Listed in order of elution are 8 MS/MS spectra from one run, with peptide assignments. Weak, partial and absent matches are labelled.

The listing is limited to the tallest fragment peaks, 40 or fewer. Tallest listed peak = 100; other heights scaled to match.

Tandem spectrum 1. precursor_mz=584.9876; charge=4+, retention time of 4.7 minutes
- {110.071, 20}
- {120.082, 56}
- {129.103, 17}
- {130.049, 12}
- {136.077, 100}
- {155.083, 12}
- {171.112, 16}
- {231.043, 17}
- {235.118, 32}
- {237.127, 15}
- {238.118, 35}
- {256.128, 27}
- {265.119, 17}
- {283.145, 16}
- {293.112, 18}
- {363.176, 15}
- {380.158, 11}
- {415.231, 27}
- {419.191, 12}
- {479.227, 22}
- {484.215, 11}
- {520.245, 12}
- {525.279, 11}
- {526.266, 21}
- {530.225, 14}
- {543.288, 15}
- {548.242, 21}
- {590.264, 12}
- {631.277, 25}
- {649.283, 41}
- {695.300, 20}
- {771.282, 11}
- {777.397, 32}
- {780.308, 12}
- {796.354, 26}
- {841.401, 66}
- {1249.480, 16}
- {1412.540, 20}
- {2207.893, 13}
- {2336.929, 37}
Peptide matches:
1. TPGTYEFYC(gsh)EPHQGAGM(ox)K (confidence 35%)
Fragment matches:
* 479.227 = y5
* 841.401 = y8
* 256.128 = b3
* 520.245 = b5
* 649.283 = b6
* 796.354 = b7
* 129.103 = y1-H2O
* 415.231 = y5-CH4SO
* 543.288 = y6-CH4SO
* 590.264 = y6-NH3
* 777.397 = y8-CH4SO
* 238.118 = b3-H2O
* 631.277 = b6-H2O
* 171.112 = a2
* 2336.929 = parent
* 155.083 = internal PG
* 235.118 = internal PH
* 265.119 = internal TY
* 293.112 = internal YE
* 363.176 = internal PHQ
* 419.191 = internal PGTY
* 695.300 = internal PGTYEF
* 110.071 = Imm-H
* 120.082 = Imm-F
* 136.077 = Imm-Y

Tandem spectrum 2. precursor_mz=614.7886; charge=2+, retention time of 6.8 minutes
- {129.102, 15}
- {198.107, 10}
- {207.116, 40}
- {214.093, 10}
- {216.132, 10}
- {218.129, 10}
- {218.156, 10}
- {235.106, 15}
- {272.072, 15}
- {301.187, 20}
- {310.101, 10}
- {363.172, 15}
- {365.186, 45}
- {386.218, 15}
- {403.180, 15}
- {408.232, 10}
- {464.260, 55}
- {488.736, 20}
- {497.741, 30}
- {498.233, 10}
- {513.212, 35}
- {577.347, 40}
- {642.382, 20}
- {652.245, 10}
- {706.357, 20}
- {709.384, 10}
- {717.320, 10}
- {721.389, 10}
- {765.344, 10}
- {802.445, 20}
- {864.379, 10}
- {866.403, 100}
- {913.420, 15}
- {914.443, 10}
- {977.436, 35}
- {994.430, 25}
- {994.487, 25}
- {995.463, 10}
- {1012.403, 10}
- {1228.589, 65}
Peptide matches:
1. SFQC(cam)ELVM(ox)AK (confidence 70%)
Fragment matches:
* 218.156 = y2
* 365.186 = y3
* 464.260 = y4
* 577.347 = y5
* 866.403 = y7
* 994.487 = y8
* 497.741 = y8++
* 235.106 = b2
* 363.172 = b3
* 652.245 = b5
* 864.379 = b7
* 129.102 = y1-H2O
* 301.187 = y3-CH4SO
* 642.382 = y6-CH4SO
* 977.436 = y8-NH3
* 488.736 = y8-H2O++
* 207.116 = a2

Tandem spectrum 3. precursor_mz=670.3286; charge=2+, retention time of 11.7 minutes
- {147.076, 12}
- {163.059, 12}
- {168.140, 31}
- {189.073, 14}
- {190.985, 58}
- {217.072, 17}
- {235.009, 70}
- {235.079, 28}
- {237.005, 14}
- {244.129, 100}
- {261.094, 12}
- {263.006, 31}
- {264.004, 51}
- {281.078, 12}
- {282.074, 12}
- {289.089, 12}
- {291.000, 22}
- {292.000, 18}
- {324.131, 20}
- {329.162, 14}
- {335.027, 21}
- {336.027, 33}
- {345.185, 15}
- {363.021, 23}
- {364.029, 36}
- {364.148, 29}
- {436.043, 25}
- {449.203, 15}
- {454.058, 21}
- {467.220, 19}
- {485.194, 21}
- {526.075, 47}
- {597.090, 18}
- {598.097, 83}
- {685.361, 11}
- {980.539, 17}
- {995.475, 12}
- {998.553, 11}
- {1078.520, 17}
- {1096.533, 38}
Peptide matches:
1. SKSIDAT(ph)VLTPQ (confidence 40%)
2. S(ph)KSIDATVLTPQ (confidence 25%)
3. SKS(ph)IDATVLTPQ (confidence 15%)
The doubt is over which residue is modified.
Fragment matches (best match):
* 147.076 = y1
* 244.129 = y2
* 995.475 = b9
* 1096.533 = b10
* 685.361 = b7-H3PO4
* 998.553 = b10-H3PO4
* 1078.520 = b10-H2O

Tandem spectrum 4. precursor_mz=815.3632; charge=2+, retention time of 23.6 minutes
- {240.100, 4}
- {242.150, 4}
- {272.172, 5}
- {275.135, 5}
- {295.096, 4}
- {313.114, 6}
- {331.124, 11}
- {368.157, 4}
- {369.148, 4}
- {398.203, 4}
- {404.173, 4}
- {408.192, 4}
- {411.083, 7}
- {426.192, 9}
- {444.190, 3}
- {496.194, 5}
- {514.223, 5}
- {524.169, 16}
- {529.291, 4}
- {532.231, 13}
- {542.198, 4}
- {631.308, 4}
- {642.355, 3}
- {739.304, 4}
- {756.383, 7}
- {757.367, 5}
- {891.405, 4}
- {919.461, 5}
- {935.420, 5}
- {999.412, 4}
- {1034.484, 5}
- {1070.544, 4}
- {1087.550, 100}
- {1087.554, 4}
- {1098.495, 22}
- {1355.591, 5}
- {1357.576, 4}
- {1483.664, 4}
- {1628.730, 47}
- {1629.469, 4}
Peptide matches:
1. S(ph)SSSIPAYNLEQPR with an M+1 precursor (confidence 20%)
2. SSSS(ph)IPAYNLEQPR with an M+1 precursor (confidence 20%)
3. SSS(ph)SIPAYNLEQPR with an M+1 precursor (confidence 15%)
4. SS(ph)SSIPAYNLEQPR with an M+1 precursor (confidence 10%)
The doubt is over which residue is modified.
Fragment matches (best match):
* 272.172 = y2
* 642.355 = y5
* 919.461 = y7
* 1087.554 = y9
* 1357.576 = b12
* 1070.544 = y9-NH3
* 331.124 = b4-H3PO4
* 524.169 = b5-H2O
* 1628.730 = parent

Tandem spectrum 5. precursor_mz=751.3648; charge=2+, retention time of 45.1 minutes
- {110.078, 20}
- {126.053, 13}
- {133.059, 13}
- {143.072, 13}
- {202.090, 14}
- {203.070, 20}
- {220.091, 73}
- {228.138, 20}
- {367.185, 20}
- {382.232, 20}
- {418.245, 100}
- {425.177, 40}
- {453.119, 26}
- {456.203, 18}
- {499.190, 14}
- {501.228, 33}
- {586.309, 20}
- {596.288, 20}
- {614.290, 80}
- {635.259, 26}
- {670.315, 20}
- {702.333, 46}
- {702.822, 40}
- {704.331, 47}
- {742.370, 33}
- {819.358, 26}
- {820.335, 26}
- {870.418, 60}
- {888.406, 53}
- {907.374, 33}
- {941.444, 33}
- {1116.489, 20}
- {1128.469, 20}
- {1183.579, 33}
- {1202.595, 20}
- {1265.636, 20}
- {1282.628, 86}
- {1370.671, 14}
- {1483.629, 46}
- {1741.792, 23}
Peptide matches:
1. DSAGGLLQQAGNAVSN (confidence 99%)
Intensity explained: 43%
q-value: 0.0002
Fragment matches:
* 133.059 = y1
* 220.091 = y2
* 888.406 = y9
* 203.070 = b2
* 501.228 = b6
* 742.370 = b8
* 870.418 = b9
* 941.444 = b10
* 1183.579 = b13
* 1282.628 = b14
* 614.290 = y7-H2O
* 596.288 = b7-H2O
* 1265.636 = b14-NH3

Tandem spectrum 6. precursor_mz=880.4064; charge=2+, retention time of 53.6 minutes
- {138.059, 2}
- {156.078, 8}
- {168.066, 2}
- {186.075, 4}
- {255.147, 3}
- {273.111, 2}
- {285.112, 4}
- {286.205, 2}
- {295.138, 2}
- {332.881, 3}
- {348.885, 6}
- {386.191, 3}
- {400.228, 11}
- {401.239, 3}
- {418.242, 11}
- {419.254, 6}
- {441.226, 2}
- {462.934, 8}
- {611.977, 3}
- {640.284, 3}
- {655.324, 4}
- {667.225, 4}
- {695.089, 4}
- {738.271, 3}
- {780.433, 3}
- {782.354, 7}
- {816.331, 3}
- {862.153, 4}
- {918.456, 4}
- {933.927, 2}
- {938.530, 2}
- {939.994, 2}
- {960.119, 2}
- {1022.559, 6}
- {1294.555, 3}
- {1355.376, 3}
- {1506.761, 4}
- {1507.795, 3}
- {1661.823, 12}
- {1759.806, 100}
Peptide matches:
1. S(ph)QSFHAPVDETLIVH (confidence 70%)
Fragment matches:
* 156.078 = y1
* 255.147 = y2
* 1022.559 = y9
* 667.225 = b5
* 738.271 = b6
* 640.284 = b6-H3PO4
* 1506.761 = b14-H3PO4
* 1759.806 = parent

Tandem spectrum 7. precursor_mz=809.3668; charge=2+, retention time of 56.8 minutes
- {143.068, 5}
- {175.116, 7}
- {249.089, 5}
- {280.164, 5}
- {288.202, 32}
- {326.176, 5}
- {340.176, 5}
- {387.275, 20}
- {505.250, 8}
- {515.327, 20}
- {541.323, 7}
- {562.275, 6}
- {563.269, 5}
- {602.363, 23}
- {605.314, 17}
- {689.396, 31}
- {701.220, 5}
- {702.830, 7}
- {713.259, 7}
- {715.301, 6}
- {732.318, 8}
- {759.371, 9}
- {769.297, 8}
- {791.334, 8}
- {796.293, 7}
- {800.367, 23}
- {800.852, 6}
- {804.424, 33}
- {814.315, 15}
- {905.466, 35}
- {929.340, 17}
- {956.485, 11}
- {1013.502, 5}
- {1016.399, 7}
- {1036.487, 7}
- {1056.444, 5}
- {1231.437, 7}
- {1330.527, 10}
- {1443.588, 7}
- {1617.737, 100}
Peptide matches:
1. LPM(ox)FGC(triox)TDSSQVLR (confidence 90%)
Intensity explained: 58%
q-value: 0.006
Fragment matches:
* 175.116 = y1
* 288.202 = y2
* 387.275 = y3
* 515.327 = y4
* 602.363 = y5
* 689.396 = y6
* 804.424 = y7
* 905.466 = y8
* 1056.444 = y9
* 505.250 = b4
* 562.275 = b5
* 713.259 = b6
* 814.315 = b7
* 929.340 = b8
* 1231.437 = b11
* 1330.527 = b12
* 1443.588 = b13
* 796.293 = b7-H2O
* 800.367 = parent-H2O++
* 800.852 = parent-NH3++

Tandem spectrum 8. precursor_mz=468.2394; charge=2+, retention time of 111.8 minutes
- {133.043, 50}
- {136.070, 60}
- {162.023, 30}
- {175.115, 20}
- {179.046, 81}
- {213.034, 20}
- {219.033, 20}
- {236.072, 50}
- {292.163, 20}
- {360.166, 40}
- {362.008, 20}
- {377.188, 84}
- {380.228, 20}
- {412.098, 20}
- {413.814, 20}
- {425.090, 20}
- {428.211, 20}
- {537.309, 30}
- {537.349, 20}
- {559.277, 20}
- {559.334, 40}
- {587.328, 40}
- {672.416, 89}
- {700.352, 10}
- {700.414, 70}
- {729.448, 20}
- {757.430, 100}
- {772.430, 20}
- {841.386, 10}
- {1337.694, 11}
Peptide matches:
1. YGRPLLGC(cam) (confidence 90%)
Intensity explained: 60%
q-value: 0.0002
Fragment matches:
* 179.046 = y1
* 236.072 = y2
* 377.188 = b3
* 587.328 = b5
* 700.414 = b6
* 757.430 = b7
* 360.166 = b3-NH3
* 559.334 = a5
* 672.416 = a6
* 133.043 = Imm-C(cam)

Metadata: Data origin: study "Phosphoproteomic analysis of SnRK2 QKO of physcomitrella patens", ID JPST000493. Experimental condition: organism: Physcomitrella patens. Proteolysis: trypsin. What were the spectra measured on? TripleTOF 5600.